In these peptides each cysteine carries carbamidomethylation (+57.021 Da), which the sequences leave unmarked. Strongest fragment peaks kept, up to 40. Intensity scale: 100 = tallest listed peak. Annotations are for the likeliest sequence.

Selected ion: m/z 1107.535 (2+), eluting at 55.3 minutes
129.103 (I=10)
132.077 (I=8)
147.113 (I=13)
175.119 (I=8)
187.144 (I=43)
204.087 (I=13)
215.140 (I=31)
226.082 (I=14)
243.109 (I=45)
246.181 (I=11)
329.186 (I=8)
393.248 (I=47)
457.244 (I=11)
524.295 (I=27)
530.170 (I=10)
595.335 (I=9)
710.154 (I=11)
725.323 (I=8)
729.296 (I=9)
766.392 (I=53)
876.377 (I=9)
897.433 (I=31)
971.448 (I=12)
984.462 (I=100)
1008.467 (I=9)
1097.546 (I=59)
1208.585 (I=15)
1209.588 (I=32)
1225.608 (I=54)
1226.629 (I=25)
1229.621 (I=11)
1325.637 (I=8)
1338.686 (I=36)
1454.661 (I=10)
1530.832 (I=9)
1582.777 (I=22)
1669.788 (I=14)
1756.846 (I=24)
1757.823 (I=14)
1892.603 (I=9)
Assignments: 147.11 is y1 +K, 246.18 is y2 +V, 393.25 is y3 +F, 524.30 is y4 +M, 595.34 is y5 +A, 766.39 is y7 +GN, 897.43 is y8 +M, 984.46 is y9 +S, 1097.55 is y10 +L, 1225.61 is y11 +Q, 1338.69 is y12 +L, 1582.78 is y14 +DE, 1669.79 is y15 +S, 1756.85 is y16 +S, 215.14 is b2 +TL, 329.19 is b3 +N, 457.24 is b4 +Q, 1229.62 is b11, 129.10 is y1-18, 1208.59 is y11-17, 729.30 is b7-17, 971.45 is b9-17, 187.14 is a2, 243.11 is internal NQ, 1209.59 is y11-17 iso1
Proposed peptide: TLNQSSDELQLSMGNAMFVK isolated at M+1
Match confidence: 90%
Could also be: none close
Modifications: none; Theoretical neutral mass: 2212.0504 Da; Protein's organism: Homo sapiens; Order not fixed by the main ion series: T1-L2, D7-E8, G14-N15

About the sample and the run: The sample was prepared from Homo sapiens. The protein sample was treated with trypsin for digestion. Which fragmentation method? HCD.